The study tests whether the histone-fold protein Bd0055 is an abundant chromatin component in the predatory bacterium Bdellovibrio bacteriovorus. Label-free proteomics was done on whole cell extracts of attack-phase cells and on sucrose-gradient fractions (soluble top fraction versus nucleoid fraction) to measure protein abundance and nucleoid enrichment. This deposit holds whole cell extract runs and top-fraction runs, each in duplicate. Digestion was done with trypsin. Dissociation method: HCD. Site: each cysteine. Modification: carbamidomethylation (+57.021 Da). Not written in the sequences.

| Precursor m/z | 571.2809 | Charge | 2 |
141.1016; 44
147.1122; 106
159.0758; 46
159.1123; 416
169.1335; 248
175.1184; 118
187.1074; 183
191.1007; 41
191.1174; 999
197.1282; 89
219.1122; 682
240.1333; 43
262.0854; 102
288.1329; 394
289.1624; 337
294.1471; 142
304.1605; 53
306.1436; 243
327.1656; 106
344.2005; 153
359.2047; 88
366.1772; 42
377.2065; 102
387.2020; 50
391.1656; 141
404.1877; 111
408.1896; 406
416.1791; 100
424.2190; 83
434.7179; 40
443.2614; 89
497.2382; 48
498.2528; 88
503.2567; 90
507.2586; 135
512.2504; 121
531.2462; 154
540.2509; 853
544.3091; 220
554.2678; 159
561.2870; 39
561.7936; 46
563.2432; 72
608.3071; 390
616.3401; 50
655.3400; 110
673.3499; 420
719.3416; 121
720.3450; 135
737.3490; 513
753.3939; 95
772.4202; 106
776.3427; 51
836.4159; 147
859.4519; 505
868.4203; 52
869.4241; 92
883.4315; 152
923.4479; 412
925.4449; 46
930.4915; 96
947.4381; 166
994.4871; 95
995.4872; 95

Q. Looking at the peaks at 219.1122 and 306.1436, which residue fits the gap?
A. Peak-to-peak difference 87.0314; matches serine (S), residue mass 87.0320.

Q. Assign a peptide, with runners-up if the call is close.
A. {"FASVETVNM(+15.99)K": "99%"}

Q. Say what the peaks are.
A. y1 (147.1122) | internal AS (159.0758) | internal SV-CO (159.1123) | internal SV (187.1074) | a2 (191.1174) | b2 (219.1122) | internal NM(+15.99) (262.0854) | b3-H2O (288.1329) | y2 (294.1471) | b3 (306.1436) | b4-H2O (387.2020) | y3-NH3 (391.1656) | y3 (408.1896) | y4-CH4SO (443.2614) | y4 (507.2586) | y5-CH4SO (544.3091) | y5 (608.3071) | y6-CH4SO (673.3499) | y6-H2O (719.3416) | y6 (737.3490) | y7-CH4SO (772.4202) | y7 (836.4159) | y8-CH4SO (859.4519) | y8 (923.4479) | y9-CH4SO (930.4915) | y9 (994.4871) | y9 M+1 (995.4872)

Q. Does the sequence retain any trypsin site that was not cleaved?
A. Count: 0.